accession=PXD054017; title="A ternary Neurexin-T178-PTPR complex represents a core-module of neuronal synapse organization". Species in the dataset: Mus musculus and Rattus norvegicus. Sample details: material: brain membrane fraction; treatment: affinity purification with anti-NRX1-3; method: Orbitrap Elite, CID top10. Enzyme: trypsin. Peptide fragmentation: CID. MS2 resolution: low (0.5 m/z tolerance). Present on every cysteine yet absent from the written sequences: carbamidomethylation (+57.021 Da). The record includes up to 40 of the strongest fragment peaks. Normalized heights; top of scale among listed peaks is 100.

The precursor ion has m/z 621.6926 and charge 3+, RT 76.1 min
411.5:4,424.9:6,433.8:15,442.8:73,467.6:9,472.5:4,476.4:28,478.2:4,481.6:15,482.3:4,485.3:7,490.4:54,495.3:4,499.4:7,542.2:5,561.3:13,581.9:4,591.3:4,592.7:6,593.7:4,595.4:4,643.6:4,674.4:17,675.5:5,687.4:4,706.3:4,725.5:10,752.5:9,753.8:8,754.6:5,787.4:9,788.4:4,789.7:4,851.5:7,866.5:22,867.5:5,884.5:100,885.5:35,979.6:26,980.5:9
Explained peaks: {"y5+": 561.3, "y6+ +L": 674.4, "y7+ +L": 787.4, "y8+ +P": 884.5, "y8++": 442.8, "y9++ +I": 499.4, "b5+": 485.3, "b6+ +G": 542.2, "b8+ +PL": 752.5, "b9+ +N": 866.5, "b9++": 433.8, "b10+ +I": 979.6, "b12++ +PL": 595.4, "b14++ +LA": 687.4, "b10-H2O++": 481.6, "b10++ or y4+": 490.4, "y6+ M+1": 675.5, "y7+ M+1": 788.4, "y8+ M+1": 885.5, "b10+ M+1": 980.5}
Peptide matches:
  KEGGLGPLNIPLLADVT[Formyl]K: probable, 85%
  something unlisted: outside chance, 15%
Chemical formula: C84H143N21O26
Matched intensity: 77%
Cleavages seen: 9 of 17
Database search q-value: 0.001
Precursor neutral mass: 1862.056 Da